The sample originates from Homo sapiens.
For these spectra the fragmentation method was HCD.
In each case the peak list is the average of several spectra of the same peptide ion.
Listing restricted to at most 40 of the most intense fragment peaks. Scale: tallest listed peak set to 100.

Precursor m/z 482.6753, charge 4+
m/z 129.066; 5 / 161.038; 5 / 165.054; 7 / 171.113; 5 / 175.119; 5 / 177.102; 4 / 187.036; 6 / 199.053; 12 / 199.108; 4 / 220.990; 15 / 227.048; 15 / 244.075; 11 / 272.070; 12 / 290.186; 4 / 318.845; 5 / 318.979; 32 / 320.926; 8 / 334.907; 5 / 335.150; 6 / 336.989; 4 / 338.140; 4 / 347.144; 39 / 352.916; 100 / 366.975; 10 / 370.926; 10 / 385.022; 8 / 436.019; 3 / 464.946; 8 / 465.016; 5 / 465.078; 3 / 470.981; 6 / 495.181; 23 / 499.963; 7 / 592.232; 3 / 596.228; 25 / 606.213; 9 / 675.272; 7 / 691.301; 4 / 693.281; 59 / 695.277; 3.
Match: M[+15.9949]THC[+57.0215]C[+57.0215]SPGC[+57.0215]QPTC[+57.0215]C[+57.0215]R - highly likely
Modifications: oxidation on M1, carbamidomethylation on C4, carbamidomethylation on C5, carbamidomethylation on C9, carbamidomethylation on C13 and carbamidomethylation on C14 | Calculated monoisotopic mass: 1926.6722 Da | Intensity explained: 33% | Bonds covered: 5 of 14 | Protein: Keratin-associated protein 9-6 (KRTAP9-6, A8MVA2) | Position in protein: 1-15 | Taxon: Homo sapiens | Residues the ladder does not order: M1-Q10
Peak assignments: 175.119 = y1, 335.150 = y2, 495.181 = y3, 596.228 = y4, 693.281 = y5, 347.144 = y5++, 675.272 = y5-H2O, 338.140 = y5-H2O++